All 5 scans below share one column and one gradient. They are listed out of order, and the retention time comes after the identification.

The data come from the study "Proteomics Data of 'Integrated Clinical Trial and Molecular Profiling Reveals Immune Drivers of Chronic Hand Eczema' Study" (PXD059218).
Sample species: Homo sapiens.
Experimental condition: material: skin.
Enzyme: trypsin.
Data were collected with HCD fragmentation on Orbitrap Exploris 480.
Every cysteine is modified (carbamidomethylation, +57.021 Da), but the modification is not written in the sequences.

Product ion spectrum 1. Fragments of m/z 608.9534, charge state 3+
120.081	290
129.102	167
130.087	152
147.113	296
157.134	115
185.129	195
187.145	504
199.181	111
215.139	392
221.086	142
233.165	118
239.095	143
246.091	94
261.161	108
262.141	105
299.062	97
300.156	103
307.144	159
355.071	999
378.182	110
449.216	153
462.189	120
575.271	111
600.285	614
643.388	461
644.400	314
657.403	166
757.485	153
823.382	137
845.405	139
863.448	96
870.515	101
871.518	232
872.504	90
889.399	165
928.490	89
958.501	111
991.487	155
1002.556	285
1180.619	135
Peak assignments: 147.113 -> y1, 120.081 -> Imm-F, 129.102 -> y1-H2O, 889.399 -> b9, 307.144 -> y2, 449.216 -> y4, 130.087 -> y1-NH3, 823.382 -> y7, 462.189 -> b4, 575.271 -> b5, 378.182 -> y3, 300.156 -> ADI internal
Sequence: PGCFIAGADINM[+15.9949]LAACK
Match confidence: very strong
Competing matches: none close
Recorded at 60.0 min

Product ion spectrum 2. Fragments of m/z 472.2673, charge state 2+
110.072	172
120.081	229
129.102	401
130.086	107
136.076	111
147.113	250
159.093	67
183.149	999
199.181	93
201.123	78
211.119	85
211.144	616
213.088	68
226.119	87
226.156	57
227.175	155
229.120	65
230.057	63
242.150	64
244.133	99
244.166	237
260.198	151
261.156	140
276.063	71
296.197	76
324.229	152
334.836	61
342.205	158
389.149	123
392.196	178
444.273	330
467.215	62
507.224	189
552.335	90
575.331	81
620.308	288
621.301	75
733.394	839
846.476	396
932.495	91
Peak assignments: 183.149 -> a2, 733.394 -> y6, 211.144 -> b2, 129.102 -> y1-H2O, 846.476 -> y7, 620.308 -> y5, 147.113 -> y1, 507.224 -> y4, 392.196 -> y3, 342.205 -> LID internal, 227.175 -> LL internal, 324.229 -> b3, 261.156 -> y2, 130.086 -> y1-NH3, 199.181 -> LL-CO internal, 552.335 -> b5, 201.123 -> ID-CO internal, 229.120 -> ID internal
Sequence: PLLIDMNK
Match confidence: very strong
Competing matches: none close
Recorded at 49.0 min

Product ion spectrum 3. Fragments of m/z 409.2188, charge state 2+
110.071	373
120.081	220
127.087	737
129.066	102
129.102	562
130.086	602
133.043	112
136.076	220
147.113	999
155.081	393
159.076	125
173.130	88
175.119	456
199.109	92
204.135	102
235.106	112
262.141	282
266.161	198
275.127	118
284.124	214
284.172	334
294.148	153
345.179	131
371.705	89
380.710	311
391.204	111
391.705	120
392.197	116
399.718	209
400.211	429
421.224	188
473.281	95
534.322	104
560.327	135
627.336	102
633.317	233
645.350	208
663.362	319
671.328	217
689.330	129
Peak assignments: 147.113 -> y1, 127.087 -> a2, 130.086 -> y1-NH3, 129.102 -> y1-H2O, 400.211 -> precursor-H2O++, 155.081 -> b2, 110.071 -> Imm-H, 284.172 -> y2, 663.362 -> y5, 380.710 -> y6++, 671.328 -> b6, 284.124 -> b3, 645.350 -> y5-H2O, 266.161 -> y2-H2O, 421.224 -> y3, 275.127 -> HH internal, 534.322 -> y4, 371.705 -> y6-H2O++
Sequence: GPELHHK
Match confidence: very strong
Competing matches: none close
Recorded at 18.1 min

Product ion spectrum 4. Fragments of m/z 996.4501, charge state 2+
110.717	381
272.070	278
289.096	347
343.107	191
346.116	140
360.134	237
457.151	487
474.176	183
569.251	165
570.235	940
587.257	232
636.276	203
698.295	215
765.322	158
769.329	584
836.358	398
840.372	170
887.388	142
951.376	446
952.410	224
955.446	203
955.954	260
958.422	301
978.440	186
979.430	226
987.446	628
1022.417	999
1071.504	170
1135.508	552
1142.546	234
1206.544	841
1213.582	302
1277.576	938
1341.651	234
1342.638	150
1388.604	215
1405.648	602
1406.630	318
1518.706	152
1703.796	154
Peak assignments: 1022.417 -> y9, 570.235 -> b5-NH3, 1277.576 -> y12, 1206.544 -> y11, 987.446 -> precursor-H2O++, 1405.648 -> y13, 769.329 -> b7-NH3, 1135.508 -> y10, 457.151 -> b4-NH3, 951.376 -> y8, 836.358 -> y7, 289.096 -> b2, 1213.582 -> y12-CH4SO, 958.422 -> y9-CH4SO, 272.070 -> b2-NH3, 360.134 -> b3, 1142.546 -> y11-CH4SO, 587.257 -> b5, 698.295 -> b6-NH3, 1388.604 -> y13-NH3, 636.276 -> y5, 343.107 -> b3-NH3, 474.176 -> b4, 840.372 -> b8-NH3, 1071.504 -> y10-CH4SO, 569.251 -> b5-H2O, 765.322 -> y6, 1703.796 -> y16, 1518.706 -> y14, 887.388 -> y8-CH4SO, 346.116 -> CAN internal
Sequence: QCANLQAAIADAEQRGEM[+15.9949]
Match confidence: very strong
Competing matches: none close
Recorded at 55.3 min

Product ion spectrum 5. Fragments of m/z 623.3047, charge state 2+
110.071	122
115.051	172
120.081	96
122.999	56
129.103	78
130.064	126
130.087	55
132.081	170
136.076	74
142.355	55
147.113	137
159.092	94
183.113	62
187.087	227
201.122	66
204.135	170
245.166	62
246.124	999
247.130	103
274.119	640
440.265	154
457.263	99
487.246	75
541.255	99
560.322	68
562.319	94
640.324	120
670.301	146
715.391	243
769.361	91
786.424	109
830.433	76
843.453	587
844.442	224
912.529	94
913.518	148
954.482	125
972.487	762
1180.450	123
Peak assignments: 246.124 -> a2, 972.487 -> y9, 274.119 -> b2, 843.453 -> y8, 715.391 -> y6, 204.135 -> y2, 440.265 -> y4, 147.113 -> y1, 954.482 -> y9-H2O, 110.071 -> Imm-H, 786.424 -> y7, 541.255 -> b10-H2O++, 120.081 -> Imm-F, 159.092 -> Imm-W, 129.103 -> y1-H2O, 130.087 -> y1-NH3
Sequence: SWEGAFQHVGK
Match confidence: very strong
Competing matches: none close
Recorded at 60.8 min